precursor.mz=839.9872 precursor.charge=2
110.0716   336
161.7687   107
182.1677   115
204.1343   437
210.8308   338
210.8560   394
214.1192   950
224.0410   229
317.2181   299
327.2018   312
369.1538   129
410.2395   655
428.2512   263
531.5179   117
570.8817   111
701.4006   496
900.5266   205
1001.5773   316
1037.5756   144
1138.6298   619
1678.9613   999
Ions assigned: imm H at 110.0716; y2 at 204.1343; b2 at 214.1192; y3 at 317.2181; b3 at 327.2018; b4-H2O at 410.2395; b4 at 428.2512; y7 at 701.4006; y9 at 900.5266; y10 at 1001.5773; y11 at 1138.6298; precursor at 1678.9613
Candidates: {"VNITIHTAKPGMVIGK": "almost certain"}
PTMs: none | Precursor error: -0.1 ppm | Explained intensity: 78% | Bonds covered: 9 of 15 | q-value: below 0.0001 | From protein: Small ribosomal subunit protein uS3 (rpsC, P21465) | Protein positions: 63-78 | Organism: Bacillus subtilis | Neutral mass: 1677.960 Da | Residues whose order the peaks leave open: V1-N2, A8-K9, P10-V13, G15-K16

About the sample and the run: Sample source (organism): Bacillus subtilis subsp. subtilis str. 168. Sample details: strain: 168. Cleavage enzyme: trypsin. What were the spectra measured on? Q Exactive.